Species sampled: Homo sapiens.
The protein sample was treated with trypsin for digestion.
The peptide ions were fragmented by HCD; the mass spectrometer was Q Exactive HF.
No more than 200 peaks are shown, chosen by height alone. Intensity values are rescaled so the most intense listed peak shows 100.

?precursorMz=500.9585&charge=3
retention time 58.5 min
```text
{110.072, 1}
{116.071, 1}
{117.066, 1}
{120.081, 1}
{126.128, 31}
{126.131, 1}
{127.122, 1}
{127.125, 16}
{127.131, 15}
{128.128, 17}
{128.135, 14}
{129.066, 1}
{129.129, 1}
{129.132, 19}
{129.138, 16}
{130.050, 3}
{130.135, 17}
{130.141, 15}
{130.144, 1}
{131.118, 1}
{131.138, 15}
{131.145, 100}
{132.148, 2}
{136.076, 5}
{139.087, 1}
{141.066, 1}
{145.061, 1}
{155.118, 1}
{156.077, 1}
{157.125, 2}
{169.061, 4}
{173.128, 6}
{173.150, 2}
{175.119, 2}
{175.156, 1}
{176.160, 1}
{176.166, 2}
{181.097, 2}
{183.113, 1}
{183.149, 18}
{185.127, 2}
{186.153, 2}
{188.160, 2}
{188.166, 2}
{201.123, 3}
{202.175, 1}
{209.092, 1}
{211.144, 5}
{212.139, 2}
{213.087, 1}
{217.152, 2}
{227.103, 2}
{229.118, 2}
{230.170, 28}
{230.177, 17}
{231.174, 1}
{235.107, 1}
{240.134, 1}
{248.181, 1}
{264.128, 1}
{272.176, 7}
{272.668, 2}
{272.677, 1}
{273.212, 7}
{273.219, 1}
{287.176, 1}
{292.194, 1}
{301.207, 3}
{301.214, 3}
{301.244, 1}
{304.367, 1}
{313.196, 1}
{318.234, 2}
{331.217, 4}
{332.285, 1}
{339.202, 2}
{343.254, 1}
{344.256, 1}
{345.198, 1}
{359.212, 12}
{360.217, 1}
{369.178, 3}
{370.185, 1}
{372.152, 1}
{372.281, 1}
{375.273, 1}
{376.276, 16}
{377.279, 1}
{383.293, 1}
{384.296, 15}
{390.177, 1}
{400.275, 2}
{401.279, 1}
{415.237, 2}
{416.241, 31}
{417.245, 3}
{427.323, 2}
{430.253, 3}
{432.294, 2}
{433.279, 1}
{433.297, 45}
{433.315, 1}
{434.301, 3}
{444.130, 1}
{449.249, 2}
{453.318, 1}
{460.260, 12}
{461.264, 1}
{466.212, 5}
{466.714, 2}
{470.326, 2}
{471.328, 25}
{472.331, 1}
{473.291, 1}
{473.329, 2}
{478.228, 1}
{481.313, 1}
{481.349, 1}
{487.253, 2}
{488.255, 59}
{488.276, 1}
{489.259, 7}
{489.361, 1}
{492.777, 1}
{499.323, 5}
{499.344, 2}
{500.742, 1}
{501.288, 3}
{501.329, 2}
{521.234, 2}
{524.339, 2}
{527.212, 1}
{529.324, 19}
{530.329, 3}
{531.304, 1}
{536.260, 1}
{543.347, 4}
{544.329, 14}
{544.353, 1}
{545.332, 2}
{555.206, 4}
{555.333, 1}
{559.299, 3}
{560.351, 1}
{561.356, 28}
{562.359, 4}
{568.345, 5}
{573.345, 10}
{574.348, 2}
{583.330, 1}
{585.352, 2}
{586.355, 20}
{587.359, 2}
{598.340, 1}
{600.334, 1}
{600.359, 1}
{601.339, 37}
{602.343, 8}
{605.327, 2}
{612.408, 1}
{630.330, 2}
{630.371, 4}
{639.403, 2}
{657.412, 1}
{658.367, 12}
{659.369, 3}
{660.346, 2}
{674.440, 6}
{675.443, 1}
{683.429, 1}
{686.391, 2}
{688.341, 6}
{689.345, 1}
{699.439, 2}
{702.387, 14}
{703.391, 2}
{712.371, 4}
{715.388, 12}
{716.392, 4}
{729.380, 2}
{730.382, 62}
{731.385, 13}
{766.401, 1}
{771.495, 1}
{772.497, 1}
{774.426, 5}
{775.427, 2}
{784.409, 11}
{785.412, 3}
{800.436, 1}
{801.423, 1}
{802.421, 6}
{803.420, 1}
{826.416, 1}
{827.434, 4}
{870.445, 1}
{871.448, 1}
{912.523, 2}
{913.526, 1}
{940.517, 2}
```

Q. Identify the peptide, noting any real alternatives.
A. [TMT6plex]-EEIEPLQGK[TMT6plex], probability 90%

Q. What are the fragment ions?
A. 131.145 (reporter ion), 730.382 (b4), 488.255 (b2), 433.297 (y2), 601.339 (b3), 126.128 (reporter ion), 561.356 (y3), 230.170 (cleaved tag), 129.132 (reporter ion), 183.149 (internal-PL-CO), 130.135 (reporter ion), 128.128 (reporter ion), 129.138 (reporter ion), 127.125 (reporter ion), 376.276 (y1), 127.131 (reporter ion), 131.138 (reporter ion), 130.141 (reporter ion), 544.329 (y3-NH3), 128.135 (reporter ion), 702.387 (a4), 731.385 (b4 M+1), 359.212 (b1), 460.260 (a2), 573.345 (a3), 602.343 (b3 M+1), 489.259 (b2 M+1), 674.440 (y4), 211.144 (internal-PL), 712.371 (b4-H2O), 331.217 (a1), 827.434 (b5), 543.347 (y3-H2O), 562.359 (y3 M+1), 434.301 (y2 M+1), 703.391 (a4 M+1), 574.348 (a3 M+1), 339.202 (internal-PLQ), 272.668 (y3-NH3 2+), 217.152 (y2 2+), 545.332 (y3-NH3 M+1), 912.523 (a6), 132.148 (reporter ion M+1), 940.517 (b6), 227.103 (internal-EP), 771.495 (y5), 231.174 (cleaved tag M+1), 377.279 (y1 M+1), 126.131 (reporter ion), 675.443 (y4 M+1), 209.092 (internal-EP-H2O), 127.122 (reporter ion), 129.129 (reporter ion), 583.330 (b3-H2O), 360.217 (b1 M+1), 772.497 (y5 M+1), 657.412 (y4-NH3), 461.264 (a2 M+1), 544.353 (y3-H2O M+1), 130.144 (reporter ion), 913.526 (a6 M+1)

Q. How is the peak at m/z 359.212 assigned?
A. You are looking at b1 at m/z 359.212, which corresponds to the first residue (E), charge 1+.

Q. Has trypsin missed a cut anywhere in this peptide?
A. Missed sites: 0.

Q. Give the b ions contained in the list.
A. b1, b2, b3, b4, b5 and b6.